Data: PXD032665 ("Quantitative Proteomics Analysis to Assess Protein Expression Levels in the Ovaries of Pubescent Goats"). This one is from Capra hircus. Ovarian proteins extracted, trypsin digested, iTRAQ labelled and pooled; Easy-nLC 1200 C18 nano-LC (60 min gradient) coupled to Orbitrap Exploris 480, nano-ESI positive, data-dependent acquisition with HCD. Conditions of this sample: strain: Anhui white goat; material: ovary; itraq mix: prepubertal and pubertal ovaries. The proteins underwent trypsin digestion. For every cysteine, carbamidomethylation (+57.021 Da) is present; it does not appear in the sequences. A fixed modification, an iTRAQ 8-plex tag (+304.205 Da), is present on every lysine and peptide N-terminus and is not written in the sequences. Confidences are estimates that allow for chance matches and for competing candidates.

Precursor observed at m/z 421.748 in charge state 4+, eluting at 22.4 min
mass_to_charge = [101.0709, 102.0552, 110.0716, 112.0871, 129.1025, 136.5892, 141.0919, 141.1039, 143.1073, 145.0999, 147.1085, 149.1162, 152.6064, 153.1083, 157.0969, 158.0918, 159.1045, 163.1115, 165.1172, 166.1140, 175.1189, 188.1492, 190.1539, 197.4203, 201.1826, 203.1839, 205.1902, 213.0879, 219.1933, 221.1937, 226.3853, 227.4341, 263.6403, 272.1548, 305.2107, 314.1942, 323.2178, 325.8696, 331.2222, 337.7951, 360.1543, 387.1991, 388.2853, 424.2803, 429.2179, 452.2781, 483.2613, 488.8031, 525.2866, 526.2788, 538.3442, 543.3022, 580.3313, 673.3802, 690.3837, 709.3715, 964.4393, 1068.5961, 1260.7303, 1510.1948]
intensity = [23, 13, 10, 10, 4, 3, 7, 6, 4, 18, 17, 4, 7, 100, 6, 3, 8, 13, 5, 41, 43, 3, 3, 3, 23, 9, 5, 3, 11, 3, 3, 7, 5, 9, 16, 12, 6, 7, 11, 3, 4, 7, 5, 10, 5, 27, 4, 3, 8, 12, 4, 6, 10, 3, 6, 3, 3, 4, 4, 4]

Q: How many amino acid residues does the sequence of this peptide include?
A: 8 residues long.

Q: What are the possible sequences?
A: FQEKPDRR 0.99

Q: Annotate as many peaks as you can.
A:
175.1189,y1
166.1140,y2 2+
452.2781,b1
101.0709,immonium Q
305.2107,whole tag
102.0552,immonium E
314.1942,y2-NH3
526.2788,y4-NH3
331.2222,y2
580.3313,b2
424.2803,a1
112.0871,immonium R-NH3
272.1548,y4 2+
525.2866,y4-H2O
325.8696,y5 3+
543.3022,y4
429.2179,y3-NH3
263.6403,y4-NH3 2+
709.3715,b3
158.0918,y1-NH3